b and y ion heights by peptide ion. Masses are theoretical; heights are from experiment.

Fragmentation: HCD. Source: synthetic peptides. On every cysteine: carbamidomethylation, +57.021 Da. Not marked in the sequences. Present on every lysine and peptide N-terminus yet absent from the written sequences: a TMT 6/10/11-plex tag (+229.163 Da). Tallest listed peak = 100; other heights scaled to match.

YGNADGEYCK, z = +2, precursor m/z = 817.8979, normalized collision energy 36
    376.276: 36 y1
    393.234: 38 b1
    450.255: 8 b2
    536.306: 41 y2
    564.298: 22 b3
    635.335: 14 b4
    699.370: 33 y3
    750.362: 88 b5
    807.383: 16 b6
    885.434: 100 y5
    936.426: 30 b7
    1000.461: 19 y6
    1071.498: 15 y7
    1099.489: 16 b8
    1185.541: 8 y8
    1242.562: 35 y9
    1259.520: 14 b9

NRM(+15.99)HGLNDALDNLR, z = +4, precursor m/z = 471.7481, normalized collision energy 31
    175.119: 8 y1
    281.148: 2 b5³⁺
    288.203: 3 y2
    315.682: 3 y5²⁺
    356.857: 7 b7³⁺
    392.708: 4 b4²⁺
    395.199: 46 b8³⁺
    402.246: 23 y3
    413.214: 2 y11³⁺
    418.879: 2 b9³⁺
    421.219: 7 b5²⁺
    477.761: 8 b6²⁺
    517.273: 66 y4
    534.782: 11 b7²⁺
    592.296: 100 b8²⁺
    627.814: 43 b9²⁺
    630.357: 45 y5
    684.356: 2 b10²⁺
    701.394: 5 y6
    816.421: 1 y7

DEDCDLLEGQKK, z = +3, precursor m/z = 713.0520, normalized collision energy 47
    345.197: 65 b1
    367.270: 2 y2²⁺
    376.276: 47 y1
    431.300: 2 y3²⁺
    459.810: 11 y4²⁺
    474.240: 28 b2
    524.332: 2 y5²⁺
    580.874: 3 y6²⁺
    589.267: 60 b3
    637.416: 3 y7²⁺
    733.534: 5 y2
    749.297: 9 b4
    861.592: 2 y3
    864.324: 100 b5
    918.614: 7 y4
    977.408: 18 b6
    1047.656: 3 y5
    1090.492: 8 b7
    1160.740: 2 y6
    1219.535: 4 b8
    1276.557: 2 b9

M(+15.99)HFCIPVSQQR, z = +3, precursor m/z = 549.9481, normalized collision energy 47
    175.119: 53 y1
    257.636: 46 b2²⁺
    303.178: 9 y2
    331.170: 12 b3²⁺
    357.698: 2 y6²⁺
    377.206: 50 b1
    411.185: 5 b4²⁺
    431.236: 6 y3
    514.265: 100 b2
    516.254: 3 b6²⁺
    518.268: 40 y4
    617.337: 23 y5
    661.333: 8 b3
    714.389: 69 y6
    821.364: 2 b4
    827.473: 3 y7
    987.504: 2 y8

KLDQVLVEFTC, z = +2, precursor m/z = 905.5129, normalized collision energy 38
    179.048: 27 y1
    280.096: 20 y2
    427.165: 2 y3
    521.837: 87 b5²⁺
    578.379: 100 b6²⁺
    587.428: 8 b1
    627.913: 39 b7²⁺
    692.434: 35 b8²⁺
    700.512: 3 b2
    765.968: 2 b9²⁺
    815.539: 15 b3
    943.598: 12 b4
    1042.666: 13 b5
    1155.750: 11 b6
    1254.819: 5 b7
    1383.861: 3 b8

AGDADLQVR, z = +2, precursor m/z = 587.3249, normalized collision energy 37
    175.119: 51 y1
    274.187: 4 y2
    301.207: 11 b1
    358.229: 3 b2
    402.246: 3 y3
    473.256: 38 b3
    515.330: 74 y4
    544.293: 8 b4
    630.357: 3 y5
    659.320: 100 b5
    701.394: 33 y6
    772.404: 26 b6
    816.421: 2 y7
    873.442: 13 y8
    900.462: 31 b7
    999.531: 11 b8

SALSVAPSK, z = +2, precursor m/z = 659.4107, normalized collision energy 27
    317.202: 18 b1
    376.276: 25 y1
    388.239: 24 b2
    501.323: 48 b3
    560.361: 100 y3
    588.355: 22 b4
    631.398: 73 y4
    687.424: 54 b5
    730.466: 22 y5
    758.461: 75 b6
    817.498: 46 y6
    930.582: 10 y7
    1001.619: 10 y8